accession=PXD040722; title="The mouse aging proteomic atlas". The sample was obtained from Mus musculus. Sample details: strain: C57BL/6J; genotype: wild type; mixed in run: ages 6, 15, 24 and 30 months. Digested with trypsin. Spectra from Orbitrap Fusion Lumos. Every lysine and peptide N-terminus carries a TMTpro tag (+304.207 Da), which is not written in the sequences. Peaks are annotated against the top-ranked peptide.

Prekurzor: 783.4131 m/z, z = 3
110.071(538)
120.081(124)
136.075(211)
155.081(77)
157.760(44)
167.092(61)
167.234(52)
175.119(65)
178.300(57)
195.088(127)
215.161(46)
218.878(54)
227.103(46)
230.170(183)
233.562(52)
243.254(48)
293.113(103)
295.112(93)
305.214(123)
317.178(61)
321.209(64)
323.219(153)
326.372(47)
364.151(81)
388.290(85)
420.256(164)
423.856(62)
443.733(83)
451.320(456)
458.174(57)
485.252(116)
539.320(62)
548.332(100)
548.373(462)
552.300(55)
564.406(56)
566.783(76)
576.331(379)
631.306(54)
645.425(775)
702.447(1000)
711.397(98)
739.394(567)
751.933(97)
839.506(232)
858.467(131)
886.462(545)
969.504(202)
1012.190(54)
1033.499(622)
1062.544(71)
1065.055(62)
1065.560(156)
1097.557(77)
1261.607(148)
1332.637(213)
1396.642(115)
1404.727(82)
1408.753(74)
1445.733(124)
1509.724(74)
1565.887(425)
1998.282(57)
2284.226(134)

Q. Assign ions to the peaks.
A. {"y1": 451.320, "y2": 548.373, "y3": 645.425, "y3 2+": 323.219, "y4": 702.447, "y5": 839.506, "y5 2+": 420.256, "b3": 576.331, "b4": 739.394, "b5": 886.462, "b6": 1033.499, "b9": 1396.642, "b10": 1509.724, "y10-NH3": 1445.733, "b6-CH4SO": 969.504, "b8-CH4SO": 1261.607, "b9-CH4SO": 1332.637, "a3": 548.332, "a4": 711.397, "a5": 858.467, "int. GP": 155.081, "int. HG-CO": 167.092, "int. HG": 195.088, "int. YE": 293.113, "int. FM[+15.9949]": 295.112, "int. YEA": 364.151, "int. YFM[+15.9949]": 458.174, "immonium H": 110.071, "immonium F": 120.081, "immonium Y": 136.075, "cleaved tag": 305.214}

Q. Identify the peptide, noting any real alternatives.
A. DGVYFM[+15.9949]YEALHGPPK
Reliability: 99%
Close rivals: none found

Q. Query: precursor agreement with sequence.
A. That is an error of +0.3 ppm, since the calculated m/z is 783.4129.

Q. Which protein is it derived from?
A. Adenylosuccinate synthetase isozyme 1 (Adss1, P28650), residues 234 to 248.

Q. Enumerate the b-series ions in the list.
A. b3, b4, b5, b6, b9 and b10.